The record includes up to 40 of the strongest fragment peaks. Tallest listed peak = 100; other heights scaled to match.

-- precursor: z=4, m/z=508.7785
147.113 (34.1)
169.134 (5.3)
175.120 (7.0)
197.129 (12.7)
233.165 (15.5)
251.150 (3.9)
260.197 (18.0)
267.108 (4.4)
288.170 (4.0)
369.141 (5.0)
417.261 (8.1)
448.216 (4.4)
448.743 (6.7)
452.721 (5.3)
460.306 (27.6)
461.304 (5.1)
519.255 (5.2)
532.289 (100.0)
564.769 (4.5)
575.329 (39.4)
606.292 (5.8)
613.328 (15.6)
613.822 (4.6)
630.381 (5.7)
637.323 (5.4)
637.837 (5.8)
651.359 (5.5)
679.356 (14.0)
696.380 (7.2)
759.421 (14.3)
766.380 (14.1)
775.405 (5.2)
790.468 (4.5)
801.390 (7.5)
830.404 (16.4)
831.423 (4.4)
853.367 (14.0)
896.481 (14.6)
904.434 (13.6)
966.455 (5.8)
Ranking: {"FIRDFKDTLHEEQLIK": "very high, 99%"}
Mods: none
Chemical formula: C93H146N24O27
Theoretical neutral mass: 2031.0789 Da
Matched intensity: 58%
Bonds covered: 11 of 15
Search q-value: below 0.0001
Precursor neutral mass: 2031.085 Da
Explained peaks:
y1: 147.113
a2: 233.165
int(LH): 251.150
y2: 260.197
int(HE): 267.108
b3: 417.261
y7^2+: 448.743
b4: 532.289
y10^2+: 613.328
y5: 630.381
a5: 651.359
b5: 679.356
y6: 759.421
b12^2+: 766.380
b13^2+: 830.404
y7: 896.481

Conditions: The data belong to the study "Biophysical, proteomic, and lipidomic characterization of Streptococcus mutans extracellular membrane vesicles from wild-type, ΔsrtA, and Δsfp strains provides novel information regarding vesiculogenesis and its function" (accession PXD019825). Sample species: Streptococcus mutans serotype C. Recorded for this sample: material: cytoplasmic membrane; medium: Terleckyj defined medium; genotype: srtA deletion. Digest: trypsin. Instrument for these spectra: Q Exactive HF.